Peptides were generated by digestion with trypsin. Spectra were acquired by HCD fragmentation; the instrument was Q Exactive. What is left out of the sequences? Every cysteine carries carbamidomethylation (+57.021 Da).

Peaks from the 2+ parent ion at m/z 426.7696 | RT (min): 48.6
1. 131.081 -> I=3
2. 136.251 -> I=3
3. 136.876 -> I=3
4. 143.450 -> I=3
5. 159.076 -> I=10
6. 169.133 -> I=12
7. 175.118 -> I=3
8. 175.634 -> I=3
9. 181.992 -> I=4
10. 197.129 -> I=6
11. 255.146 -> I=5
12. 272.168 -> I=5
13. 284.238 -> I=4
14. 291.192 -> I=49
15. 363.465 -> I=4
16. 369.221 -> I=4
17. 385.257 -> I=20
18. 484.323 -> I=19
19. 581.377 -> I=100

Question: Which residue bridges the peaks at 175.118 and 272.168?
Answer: The interval measures 97.050 and matches proline (P), residue mass 97.053.

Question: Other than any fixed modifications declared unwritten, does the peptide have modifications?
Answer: None to report.

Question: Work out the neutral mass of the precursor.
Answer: 851.525 Da. Working: subtract the proton mass 1.00728 from the m/z, then multiply by 2.

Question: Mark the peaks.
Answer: a2 (131.08) | b2 (159.08) | internal-PV-CO (169.13) | y1 (175.12) | internal-PV (197.13) | y2-NH3 (255.15) | y2 (272.17) | y5²⁺ (291.19) | y3 (385.26) | y4 (484.32)

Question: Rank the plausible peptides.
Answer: TGLPVLPR (confident)

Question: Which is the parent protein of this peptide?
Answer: Fibronectin type III domain-containing protein 1 (Fndc1, A0A6I8MWX0), residues 580 to 587.

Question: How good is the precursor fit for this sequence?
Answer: Calculation gives m/z 426.7687, hence an error of +2.1 ppm.

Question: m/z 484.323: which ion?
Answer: The ion at m/z 484.323 is y4, corresponding to the last 4 residues (VLPR), charge 1+.

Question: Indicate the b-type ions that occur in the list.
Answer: b2.